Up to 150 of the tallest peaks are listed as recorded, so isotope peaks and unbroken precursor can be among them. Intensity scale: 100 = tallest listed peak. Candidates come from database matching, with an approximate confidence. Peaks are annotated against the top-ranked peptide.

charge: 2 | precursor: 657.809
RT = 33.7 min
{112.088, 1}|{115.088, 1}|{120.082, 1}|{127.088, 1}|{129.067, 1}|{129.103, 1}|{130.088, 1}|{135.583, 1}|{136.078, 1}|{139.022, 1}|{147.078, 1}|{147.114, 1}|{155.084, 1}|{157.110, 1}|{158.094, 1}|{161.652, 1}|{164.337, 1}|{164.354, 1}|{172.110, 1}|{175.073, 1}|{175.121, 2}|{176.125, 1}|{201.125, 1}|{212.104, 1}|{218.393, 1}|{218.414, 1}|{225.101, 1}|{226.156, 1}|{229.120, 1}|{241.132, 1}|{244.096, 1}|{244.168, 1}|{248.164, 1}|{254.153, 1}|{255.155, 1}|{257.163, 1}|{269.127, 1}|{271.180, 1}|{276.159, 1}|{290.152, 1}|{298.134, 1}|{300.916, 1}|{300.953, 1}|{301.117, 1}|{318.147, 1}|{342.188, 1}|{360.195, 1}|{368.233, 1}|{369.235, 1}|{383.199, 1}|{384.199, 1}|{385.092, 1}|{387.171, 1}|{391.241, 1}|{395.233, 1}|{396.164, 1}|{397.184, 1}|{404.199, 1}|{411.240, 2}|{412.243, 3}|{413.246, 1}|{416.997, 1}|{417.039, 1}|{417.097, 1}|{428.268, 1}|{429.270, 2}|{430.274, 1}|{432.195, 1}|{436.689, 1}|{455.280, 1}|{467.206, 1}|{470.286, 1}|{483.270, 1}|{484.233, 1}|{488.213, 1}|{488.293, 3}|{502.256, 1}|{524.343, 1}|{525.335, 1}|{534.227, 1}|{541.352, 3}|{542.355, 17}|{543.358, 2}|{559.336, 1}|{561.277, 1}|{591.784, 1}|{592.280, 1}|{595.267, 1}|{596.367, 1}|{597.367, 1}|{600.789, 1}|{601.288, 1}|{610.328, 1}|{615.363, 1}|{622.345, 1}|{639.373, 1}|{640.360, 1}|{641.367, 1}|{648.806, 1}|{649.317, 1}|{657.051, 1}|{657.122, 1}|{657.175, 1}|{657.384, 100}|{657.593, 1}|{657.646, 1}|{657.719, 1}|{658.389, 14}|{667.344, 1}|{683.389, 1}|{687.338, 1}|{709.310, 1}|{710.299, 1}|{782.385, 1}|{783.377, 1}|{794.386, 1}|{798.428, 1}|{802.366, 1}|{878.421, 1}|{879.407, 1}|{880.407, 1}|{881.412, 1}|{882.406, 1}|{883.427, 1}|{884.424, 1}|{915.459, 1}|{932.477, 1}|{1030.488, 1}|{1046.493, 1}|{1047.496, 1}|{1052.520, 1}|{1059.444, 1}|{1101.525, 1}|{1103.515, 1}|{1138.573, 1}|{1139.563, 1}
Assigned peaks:
147.114,y(1) +K
248.164,y(2) +T
395.233,y(3) +F
610.328,y(5) +SQ
667.344,y(6) +G
782.385,y(7) +D
883.427,y(8) +T
1046.493,y(9) +Y
1103.515,y(10) +G
600.789,y(11)²⁺ +P
212.104,b(3) +GGP
269.127,b(4) +G
432.195,b(5) +Y
129.103,y(1)-H2O
130.088,y(1)-NH3
591.784,y(11)-H2O²⁺
241.132,a(4)
404.199,a(5)
648.806,p-H2O²⁺
120.082,imm. F
136.078,imm. Y
592.280,y(11)-H2O²⁺+i
601.288,y(11)²⁺+i
884.424,y(8)+i
1047.496,y(9)+i
First choice: GGPGYTDGSQFTK
Probability: 90%
Modified residues: none
Share of listed intensity explained: 5%
Bond coverage: 10 of 12
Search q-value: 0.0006
Protein: Probable succinyl-diaminopimelate desuccinylase (RAK27_11015, A0AAW9K3S5)
Residues: 325-337
Observed mass: 1313.603 Da
Cleavage: one end was not made by the enzyme
Residues the ladder does not order: S9-Q10

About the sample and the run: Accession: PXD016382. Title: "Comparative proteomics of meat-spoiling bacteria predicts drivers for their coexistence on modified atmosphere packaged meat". Enzyme: trypsin. Which instrument and fragmentation? Q Exactive HF-X and HCD.